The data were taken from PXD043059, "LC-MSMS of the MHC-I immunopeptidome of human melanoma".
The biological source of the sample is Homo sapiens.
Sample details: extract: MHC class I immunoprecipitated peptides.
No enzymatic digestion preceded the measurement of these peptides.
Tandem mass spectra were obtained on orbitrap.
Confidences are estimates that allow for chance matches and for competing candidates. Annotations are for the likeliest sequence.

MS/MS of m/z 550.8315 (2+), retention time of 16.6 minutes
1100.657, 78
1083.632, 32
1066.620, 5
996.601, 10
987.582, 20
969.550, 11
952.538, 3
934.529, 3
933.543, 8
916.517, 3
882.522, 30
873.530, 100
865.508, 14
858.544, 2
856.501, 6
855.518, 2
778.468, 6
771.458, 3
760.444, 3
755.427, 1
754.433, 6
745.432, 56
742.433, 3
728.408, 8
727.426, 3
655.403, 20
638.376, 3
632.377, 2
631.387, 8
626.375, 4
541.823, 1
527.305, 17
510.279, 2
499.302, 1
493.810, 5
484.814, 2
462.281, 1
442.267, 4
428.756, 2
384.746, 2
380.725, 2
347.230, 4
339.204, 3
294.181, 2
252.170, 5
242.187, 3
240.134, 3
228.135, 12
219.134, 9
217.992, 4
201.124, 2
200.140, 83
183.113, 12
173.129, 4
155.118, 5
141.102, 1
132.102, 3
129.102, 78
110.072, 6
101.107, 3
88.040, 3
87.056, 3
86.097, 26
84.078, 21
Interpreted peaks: 132.102 = y1 | 219.134 = y2 | 347.230 = y3 | 631.387 = y5 | 745.432 = y6 | 873.530 = y7 | 493.810 = y8(2+) | 228.135 = b2 | 626.375 = b5 | 754.433 = b6 | 882.522 = b7 | 201.124 = y2-H2O | 727.426 = y6-H2O | 728.408 = y6-NH3 | 855.518 = y7-H2O | 856.501 = y7-NH3 | 428.756 = y7-NH3(2+) | 339.204 = b3-NH3 | 865.508 = b7-NH3 | 952.538 = b8-NH3 | 87.056 = a1 | 200.140 = a2 | 541.823 = parent-H2O(2+) | 1100.657 = parent | 242.187 = int. LK | 527.305 = int. KNRQ | 86.097 = immonium L/I | 101.107 = immonium K
Sequence: NLKNRQKSL (confidence 0.99)
PTMs: none; Chemical formula: C46H85N17O14; Precursor error: +2.0 ppm; Explained intensity: 63%; Bond coverage: 8 of 8; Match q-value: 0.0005; Species: Homo sapiens; Observed mass: 1099.648 Da; Residues the ladder does not order: none